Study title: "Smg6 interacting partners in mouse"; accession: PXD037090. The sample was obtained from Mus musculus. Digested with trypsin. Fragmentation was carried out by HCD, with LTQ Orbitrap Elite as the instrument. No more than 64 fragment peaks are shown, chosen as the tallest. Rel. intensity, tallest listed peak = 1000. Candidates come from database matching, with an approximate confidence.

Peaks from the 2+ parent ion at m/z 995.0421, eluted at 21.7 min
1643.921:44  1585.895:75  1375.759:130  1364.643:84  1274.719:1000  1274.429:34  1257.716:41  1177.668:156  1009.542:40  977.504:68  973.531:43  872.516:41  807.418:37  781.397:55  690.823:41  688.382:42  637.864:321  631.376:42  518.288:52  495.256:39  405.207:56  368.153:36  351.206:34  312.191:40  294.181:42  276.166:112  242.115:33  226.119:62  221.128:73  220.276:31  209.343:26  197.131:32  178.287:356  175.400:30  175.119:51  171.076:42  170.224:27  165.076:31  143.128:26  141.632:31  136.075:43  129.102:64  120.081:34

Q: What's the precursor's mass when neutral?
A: It is 1988.070 Da, since (m/z − 1.00728) × 2 gives that value.

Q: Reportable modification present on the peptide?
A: No, none.

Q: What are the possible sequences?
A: TSASGPLTPPAHLQLLETR
How sure: firm, 99%

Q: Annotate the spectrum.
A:
b2-H2O	171.076
y1	175.119
b3-H2O	242.115
y2	276.166
internal PLT-H2O	294.181
internal PLT	312.191
y3	405.207
y4	518.288
y5	631.376
y11^2+	637.864
y12^2+	688.382
y7	872.516
y10	1177.668
y11	1274.719
y12	1375.759
y14	1585.895

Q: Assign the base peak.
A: Peak at m/z 1274.719, assigned y11: the last 11 residues (PPAHLQLLETR), charge 1+.

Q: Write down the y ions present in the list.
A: y1, y2, y3, y4, y5, y7, y10, y11, y12 and y14.

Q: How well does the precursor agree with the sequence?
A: Compared with the calculated m/z (995.0418), the error amounts to +0.3 ppm.

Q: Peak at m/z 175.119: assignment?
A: The ion at m/z 175.119 is y1, corresponding to the last residue (R), charge 1+.